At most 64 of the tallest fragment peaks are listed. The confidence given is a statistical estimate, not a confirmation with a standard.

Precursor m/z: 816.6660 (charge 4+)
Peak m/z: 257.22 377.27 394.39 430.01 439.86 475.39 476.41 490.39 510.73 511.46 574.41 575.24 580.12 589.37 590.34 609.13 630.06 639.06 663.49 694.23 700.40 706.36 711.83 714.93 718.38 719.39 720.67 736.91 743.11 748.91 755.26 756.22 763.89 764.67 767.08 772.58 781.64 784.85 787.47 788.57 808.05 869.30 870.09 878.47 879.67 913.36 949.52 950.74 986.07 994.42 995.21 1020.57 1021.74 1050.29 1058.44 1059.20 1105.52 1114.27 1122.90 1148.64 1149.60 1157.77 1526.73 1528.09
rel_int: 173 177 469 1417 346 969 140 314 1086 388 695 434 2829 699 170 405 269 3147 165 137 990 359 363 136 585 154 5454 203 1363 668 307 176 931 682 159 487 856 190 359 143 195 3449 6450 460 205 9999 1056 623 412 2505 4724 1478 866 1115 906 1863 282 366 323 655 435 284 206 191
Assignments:
m/z 377.27: b1
m/z 475.39: b6²⁺
m/z 490.39: b2
m/z 510.73: b7²⁺
m/z 580.12: y13³⁺
m/z 589.37: b3
m/z 590.34: b3 M+1
m/z 609.13: y14³⁺
m/z 639.06: b9²⁺
m/z 718.38: b4
m/z 719.39: b4 M+1
m/z 720.67: b10²⁺
m/z 743.11: y17-H2O³⁺ or y17-NH3³⁺
m/z 748.91: y17³⁺
m/z 869.30: y13²⁺
m/z 878.47: b5
m/z 879.67: b5 M+1
m/z 913.36: y14²⁺
m/z 949.52: b6
m/z 994.42: y15²⁺
m/z 1020.57: b7
m/z 1021.74: b7 M+1
m/z 1058.44: y16²⁺
m/z 1122.90: y17²⁺
m/z 1148.64: b8
m/z 1149.60: b8 M+1
m/z 1526.73: b11
Sequence: (tmt)-FLVEC(cam)AAQQYSPPDEAIETESHK(tmt)R (confidence 99%)
Chemical formula: C137[13C]8H225N35[15N]2O46S | Mass error: +0.5 ppm | Share of listed intensity explained: 60% | Protein's organism: Paratrimastix pyriformis | Precursor neutral mass: 3262.635 Da

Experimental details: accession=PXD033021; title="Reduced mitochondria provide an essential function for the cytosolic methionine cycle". The origin of the sample is Paratrimastix pyriformis. Recorded for this sample: material: cells; tmt channels: differential centrifugation subcellular fractions (LOPIT). The protease here was trypsin. Tandem mass spectra were obtained on Orbitrap Fusion by means of CID fragmentation. Fragments were measured at unit resolution, so match them within 0.5 m/z.